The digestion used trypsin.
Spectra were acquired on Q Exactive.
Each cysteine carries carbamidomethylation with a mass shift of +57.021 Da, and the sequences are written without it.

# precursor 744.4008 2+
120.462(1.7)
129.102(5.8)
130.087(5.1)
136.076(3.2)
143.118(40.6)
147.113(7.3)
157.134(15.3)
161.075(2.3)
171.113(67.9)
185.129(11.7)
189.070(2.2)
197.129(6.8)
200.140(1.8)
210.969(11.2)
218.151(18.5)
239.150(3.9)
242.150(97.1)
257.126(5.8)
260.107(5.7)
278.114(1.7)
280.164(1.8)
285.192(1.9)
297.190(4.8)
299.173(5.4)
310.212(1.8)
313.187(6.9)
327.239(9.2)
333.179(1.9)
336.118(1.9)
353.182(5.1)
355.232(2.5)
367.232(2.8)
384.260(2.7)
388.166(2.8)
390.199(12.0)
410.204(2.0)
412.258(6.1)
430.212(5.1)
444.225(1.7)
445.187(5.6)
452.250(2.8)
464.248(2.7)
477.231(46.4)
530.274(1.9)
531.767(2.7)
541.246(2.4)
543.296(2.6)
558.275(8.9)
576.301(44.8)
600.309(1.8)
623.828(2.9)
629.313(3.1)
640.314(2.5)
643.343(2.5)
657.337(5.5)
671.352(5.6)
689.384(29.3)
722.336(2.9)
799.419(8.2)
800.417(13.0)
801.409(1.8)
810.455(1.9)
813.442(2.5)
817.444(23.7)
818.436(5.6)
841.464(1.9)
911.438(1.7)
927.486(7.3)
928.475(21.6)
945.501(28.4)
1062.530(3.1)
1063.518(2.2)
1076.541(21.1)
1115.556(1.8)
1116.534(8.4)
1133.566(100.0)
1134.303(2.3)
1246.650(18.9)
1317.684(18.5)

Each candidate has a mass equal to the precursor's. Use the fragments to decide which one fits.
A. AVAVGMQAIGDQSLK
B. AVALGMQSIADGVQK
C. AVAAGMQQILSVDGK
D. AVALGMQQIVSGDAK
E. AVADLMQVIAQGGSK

D
Matched fragment ions of the b and y series: 8 for A, 14 for B, 8 for C, 21 for D and 6 for E.

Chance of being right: 99%
Identified fragments: y1 at 147.113, y2 at 218.151, y3 at 333.179, y4 at 390.199, y5 at 477.231, y6 at 576.301, y7 at 689.384, y8 at 817.444, y9 at 945.501, y10 at 1076.541, y11 at 1133.566, y12 at 1246.650, y12²⁺ at 623.828, y13 at 1317.684, b2 at 171.113, b3 at 242.150, b4 at 355.232, b5 at 412.258, b6 at 543.296, b7 at 671.352, b8 at 799.419, y1-H2O at 129.102, y1-NH3 at 130.087, y2-H2O at 200.140, y8-NH3 at 800.417, y9-H2O at 927.486, y9-NH3 at 928.475, y9-H2O²⁺ at 464.248, y11-H2O at 1115.556, y11-NH3 at 1116.534, y11-H2O²⁺ at 558.275, a2 at 143.118, a4 at 327.239, a5 at 384.260, int(AL-CO) at 157.134, int(GM-CO) at 161.075, int(AL) at 185.129, int(GM) at 189.070, int(QQ) at 257.126, int(MQ) at 260.107, int(MQQ) at 388.166, int(LGMQ) at 430.212, int(GMQQ) at 445.187